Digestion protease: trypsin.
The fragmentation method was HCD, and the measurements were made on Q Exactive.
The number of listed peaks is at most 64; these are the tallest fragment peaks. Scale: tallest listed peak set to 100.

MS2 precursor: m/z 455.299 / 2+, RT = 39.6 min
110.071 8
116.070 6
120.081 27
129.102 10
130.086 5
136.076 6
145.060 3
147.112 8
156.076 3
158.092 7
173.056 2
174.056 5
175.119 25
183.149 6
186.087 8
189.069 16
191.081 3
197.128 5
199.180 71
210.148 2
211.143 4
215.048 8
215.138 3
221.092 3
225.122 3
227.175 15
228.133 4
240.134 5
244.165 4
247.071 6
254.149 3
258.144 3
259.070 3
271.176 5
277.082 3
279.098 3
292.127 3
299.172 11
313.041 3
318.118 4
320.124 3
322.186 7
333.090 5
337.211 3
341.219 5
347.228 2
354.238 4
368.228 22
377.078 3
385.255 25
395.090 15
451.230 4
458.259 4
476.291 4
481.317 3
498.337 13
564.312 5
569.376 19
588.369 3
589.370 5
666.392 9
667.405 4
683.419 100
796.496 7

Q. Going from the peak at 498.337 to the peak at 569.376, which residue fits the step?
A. Gap: 71.039 | Match: alanine (A) | Residue mass: 71.037

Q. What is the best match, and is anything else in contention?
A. LINALPLR (prob. 99%)

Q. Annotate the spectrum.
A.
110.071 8 none
116.070 6 none
120.081 27 none
129.102 10 none
130.086 5 none
136.076 6 none
145.060 3 none
147.112 8 none
156.076 3 none
158.092 7 y1-NH3
173.056 2 none
174.056 5 none
175.119 25 y1
183.149 6 internal LP-CO
186.087 8 internal NA
189.069 16 none
191.081 3 none
197.128 5 none
199.180 71 a2
210.148 2 none
211.143 4 internal LP
215.048 8 none
215.138 3 none
221.092 3 none
225.122 3 none
227.175 15 b2
228.133 4 internal IN
240.134 5 none
244.165 4 none
247.071 6 none
254.149 3 none
258.144 3 none
259.070 3 none
271.176 5 y2-NH3
277.082 3 none
279.098 3 none
292.127 3 none
299.172 11 internal INA
313.041 3 none
318.118 4 none
320.124 3 none
322.186 7 none
333.090 5 none
337.211 3 none
341.219 5 b3
347.228 2 none
354.238 4 none
368.228 22 y3-NH3
377.078 3 none
385.255 25 y3
395.090 15 none
451.230 4 none
458.259 4 none
476.291 4 none
481.317 3 y4-NH3
498.337 13 y4
564.312 5 none
569.376 19 y5
588.369 3 none
589.370 5 none
666.392 9 y6-NH3
667.405 4 none
683.419 100 y6
796.496 7 y7

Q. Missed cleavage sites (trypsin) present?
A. No.